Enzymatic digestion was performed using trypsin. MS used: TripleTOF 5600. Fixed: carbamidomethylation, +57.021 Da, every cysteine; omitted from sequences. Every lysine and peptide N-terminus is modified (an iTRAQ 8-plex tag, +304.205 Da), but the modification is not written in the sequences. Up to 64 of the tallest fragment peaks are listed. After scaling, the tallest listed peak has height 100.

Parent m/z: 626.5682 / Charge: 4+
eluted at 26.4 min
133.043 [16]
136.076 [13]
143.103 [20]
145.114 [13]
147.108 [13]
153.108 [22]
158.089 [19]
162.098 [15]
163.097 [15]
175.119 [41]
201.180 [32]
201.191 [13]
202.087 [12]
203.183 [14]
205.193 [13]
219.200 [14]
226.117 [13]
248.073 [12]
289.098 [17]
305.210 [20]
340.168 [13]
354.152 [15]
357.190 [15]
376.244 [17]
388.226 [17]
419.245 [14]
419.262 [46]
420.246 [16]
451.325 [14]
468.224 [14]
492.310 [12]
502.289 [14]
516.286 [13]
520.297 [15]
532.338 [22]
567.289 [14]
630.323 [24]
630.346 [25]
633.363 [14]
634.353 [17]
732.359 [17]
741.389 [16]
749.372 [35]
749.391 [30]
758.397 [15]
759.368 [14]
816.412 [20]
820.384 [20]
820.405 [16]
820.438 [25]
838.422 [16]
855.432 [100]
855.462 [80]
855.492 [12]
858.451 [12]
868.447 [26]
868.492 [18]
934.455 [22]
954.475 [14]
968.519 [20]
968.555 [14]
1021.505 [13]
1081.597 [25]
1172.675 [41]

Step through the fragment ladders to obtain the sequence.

The precursor, m/z 626.5682 with charge state 4+, has neutral mass 2502.244 Da.

y ions: C-terminus first, starting mass water plus a proton (19.018):
y1 175.119: +156.101 = R
y3 388.226: +213.107 = perhaps G + R, or N + V (order unknown)
y4 516.286: +128.060 = Q
y5 630.323: +114.037 = N
y6 758.397: +128.074 = Q
y7 855.432: +97.035 = P
y8 968.519: +113.087 = L/I
y9 1081.597: +113.078 = L/I
From the last y ion up to MH+: 1421.65 = residues left unassigned

b ions read from the N-terminal end; the starting point is a proton (1.007):
b1 419.262: +418.255 = N with the terminal +304.21
b2 520.297: +101.035 = T
b3 634.353: +114.056 = N
b4 749.372: +115.019 = D
b5 820.405: +71.033 = A
b6 934.455: +114.050 = N
b7 1021.505: +87.050 = S

Between the cleavages of b 1021.505 and y 1081.597, by the precursor mass: 401.16 = residues left unassigned

From these steps alone: NTNDANS<gap 401.16>LLPQNQ<gap 213.107>R. L is written for L/I.

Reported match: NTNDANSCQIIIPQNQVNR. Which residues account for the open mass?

- C[Carbamidomethyl]QI: calculated 401.173, observed 401.16
- VN: calculated 213.111, observed 213.107
Peptide mass: 2502.255 Da (calculated).

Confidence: 99%
Peak identities:
* 133.043 = immonium C(cam)
* 158.089 = y1-NH3+
* 175.119 = y1+
* 305.210 = whole tag
* 388.226 = y3+
* 419.262 = b1+
* 492.310 = a2+
* 502.289 = b2-H2O+
* 516.286 = y4+
* 520.297 = b2+
* 567.289 = int. PQNQV
* 630.323 = y5+
* 634.353 = b3+
* 732.359 = b4-NH3+
* 749.372 = b4+
* 758.397 = y6+
* 820.405 = b5+
* 838.422 = y7-NH3+
* 855.432 = y7+
* 934.455 = b6+
* 968.519 = y8+
* 1021.505 = b7+
* 1081.597 = y9+